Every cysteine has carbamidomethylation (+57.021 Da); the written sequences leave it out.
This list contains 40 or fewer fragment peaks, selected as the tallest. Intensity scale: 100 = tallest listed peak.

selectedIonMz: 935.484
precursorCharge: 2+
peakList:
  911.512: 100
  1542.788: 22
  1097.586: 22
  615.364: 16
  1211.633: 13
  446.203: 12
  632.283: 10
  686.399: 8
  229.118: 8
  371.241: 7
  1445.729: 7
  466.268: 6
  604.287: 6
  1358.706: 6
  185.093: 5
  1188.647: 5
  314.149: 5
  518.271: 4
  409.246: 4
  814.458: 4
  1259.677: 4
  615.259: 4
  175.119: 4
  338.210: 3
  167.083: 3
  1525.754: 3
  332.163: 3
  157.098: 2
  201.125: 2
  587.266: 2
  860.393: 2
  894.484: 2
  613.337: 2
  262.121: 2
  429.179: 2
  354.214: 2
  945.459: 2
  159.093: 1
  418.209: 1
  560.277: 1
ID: LDVPSFNWPQAPFPVR
Probability correct: 0.99
Not ruled out: none in contention
Calculated monoisotopic mass: 1868.9574 Da | Explained intensity: 84% | Cleavages seen: 12 of 15 | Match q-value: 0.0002 | Protein match: 4-aminobutyrate aminotransferase (BJF96_g9582, A0A2J8CPC2) | Location: 200-215 | Residues the ladder does not order: L1-D2, P12-F13, P14-V15
Ions assigned: 911.512 (y8+); 1542.788 (y13+); 1097.586 (y9+); 615.364 (y5+); 1211.633 (y10+); 446.203 (int(PSFN)); 632.283 (int(PSFNW)); 686.399 (y6+); 229.118 (b2+); 371.241 (y3+); 1445.729 (y12+); 1358.706 (y11+); 185.093 (int(PS)); 314.149 (int(PSF-H2O)); 814.458 (y7+); 175.119 (y1+); 167.083 (int(PS-H2O)); 1525.754 (y13-NH3+); 332.163 (int(PSF)); 157.098 (int(PS-CO)); 201.125 (a2+); 894.484 (y8-NH3+); 262.121 (int(FN)); 354.214 (y3-NH3+); 159.093 (immonium W)

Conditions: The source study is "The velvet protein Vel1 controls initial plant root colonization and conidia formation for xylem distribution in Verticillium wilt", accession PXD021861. The sample comes from Verticillium dahliae JR2. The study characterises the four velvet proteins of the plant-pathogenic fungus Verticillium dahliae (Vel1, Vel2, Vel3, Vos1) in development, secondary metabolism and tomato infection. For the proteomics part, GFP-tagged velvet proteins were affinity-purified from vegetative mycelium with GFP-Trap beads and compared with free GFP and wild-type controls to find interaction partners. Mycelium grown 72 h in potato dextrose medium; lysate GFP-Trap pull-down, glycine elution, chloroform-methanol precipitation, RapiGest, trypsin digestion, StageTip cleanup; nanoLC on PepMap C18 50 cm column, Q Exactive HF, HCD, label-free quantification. The sample: strain: JR2; material: mycelium; medium: potato dextrose medium; time: 72 h growth; extract: GFP-Trap affinity pull-down. The digest was prepared with trypsin. Analysis was carried out on Q Exactive HF. Fragments with a clear isotope pattern were recalculated as singly charged ions.